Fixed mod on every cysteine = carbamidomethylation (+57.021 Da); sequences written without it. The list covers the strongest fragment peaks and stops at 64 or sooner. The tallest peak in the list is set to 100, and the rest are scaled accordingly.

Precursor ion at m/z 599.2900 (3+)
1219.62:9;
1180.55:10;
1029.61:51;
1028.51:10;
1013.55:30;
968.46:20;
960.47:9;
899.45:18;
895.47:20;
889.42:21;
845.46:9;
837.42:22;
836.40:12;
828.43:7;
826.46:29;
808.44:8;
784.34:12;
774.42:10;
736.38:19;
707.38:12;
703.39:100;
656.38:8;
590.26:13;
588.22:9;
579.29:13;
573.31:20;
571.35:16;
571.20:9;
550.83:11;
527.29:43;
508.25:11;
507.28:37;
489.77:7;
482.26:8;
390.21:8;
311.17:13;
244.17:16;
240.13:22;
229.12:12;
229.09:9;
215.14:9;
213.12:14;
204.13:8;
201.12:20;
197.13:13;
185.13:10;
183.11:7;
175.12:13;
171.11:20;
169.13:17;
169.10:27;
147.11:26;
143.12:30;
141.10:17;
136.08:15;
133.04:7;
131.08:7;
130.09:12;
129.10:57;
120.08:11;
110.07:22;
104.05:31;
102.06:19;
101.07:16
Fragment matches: 147.11 [y1] | 889.42 [y8] | 960.47 [y9] | 508.25 [b4] | 579.29 [b5] | 836.40 [b7] | 129.10 [y1-H2O] | 130.09 [y1-NH3] | 101.07 [Q immonium] | 102.06 [E immonium] | 110.07 [H immonium]
Match: HLQEAQEAGEEANIEK 0.90
Mods: none; Error: +5.4 ppm; Share of listed intensity explained: 19%; Bond coverage: 5 of 15; Protein: Flap endonuclease 1 (FEN1, Q5ZLN4); Organism: Gallus gallus; Observed mass: 1794.848 Da; Residues the ladder does not order: H1-E4, Q6-E7, G9-E15

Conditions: The biological source of the sample is Gallus gallus. Conditions of this sample: material: mitotic chromosome scaffold; silac mix: SMC2 on versus SMC2 off. Protein cleavage by trypsin. The instrument was LTQ Orbitrap Velos.